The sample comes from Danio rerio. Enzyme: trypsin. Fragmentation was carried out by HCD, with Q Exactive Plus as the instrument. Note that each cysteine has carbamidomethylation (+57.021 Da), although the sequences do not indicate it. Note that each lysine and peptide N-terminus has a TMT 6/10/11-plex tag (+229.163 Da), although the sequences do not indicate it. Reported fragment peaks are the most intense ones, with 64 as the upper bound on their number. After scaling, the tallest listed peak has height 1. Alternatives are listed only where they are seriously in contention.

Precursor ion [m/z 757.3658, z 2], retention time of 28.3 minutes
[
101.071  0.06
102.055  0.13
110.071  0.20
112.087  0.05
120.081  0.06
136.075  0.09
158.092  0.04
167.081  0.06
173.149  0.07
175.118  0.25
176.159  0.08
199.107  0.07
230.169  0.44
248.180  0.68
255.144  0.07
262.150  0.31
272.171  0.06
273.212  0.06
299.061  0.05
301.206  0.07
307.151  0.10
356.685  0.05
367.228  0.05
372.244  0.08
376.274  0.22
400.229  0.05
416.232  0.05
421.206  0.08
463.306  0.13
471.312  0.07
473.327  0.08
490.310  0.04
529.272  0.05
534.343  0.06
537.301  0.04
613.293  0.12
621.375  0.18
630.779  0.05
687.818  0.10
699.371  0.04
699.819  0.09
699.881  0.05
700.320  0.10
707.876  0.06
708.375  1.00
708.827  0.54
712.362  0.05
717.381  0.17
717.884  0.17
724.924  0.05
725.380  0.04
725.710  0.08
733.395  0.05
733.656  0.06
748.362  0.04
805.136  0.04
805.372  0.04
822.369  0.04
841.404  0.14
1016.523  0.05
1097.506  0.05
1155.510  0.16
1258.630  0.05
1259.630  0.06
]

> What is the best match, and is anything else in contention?
AAVAS[Phospho]FEEQPR
ID confidence: confident
Other candidates: none found

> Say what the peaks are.
* 708.375 = parent-H3PO4^2
* 230.169 = cleaved tag
* 175.118 = y1
* 102.055 = immonium E
* 372.244 = b2
* 301.206 = b1
* 255.144 = y2-NH3
* 471.312 = b3
* 272.171 = y2
* 101.071 = immonium Q
* 120.081 = immonium F
* 273.212 = a1
* 529.272 = y4
* 112.087 = immonium R-NH3
* 400.229 = y3
* 1016.523 = b8-H3PO4
* 158.092 = y1-NH3
* 748.362 = parent-H2O^2

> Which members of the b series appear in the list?
b1, b2 and b3.

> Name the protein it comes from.
Drebrin-like b (dbnlb, F1QIB3), residues 346 to 356.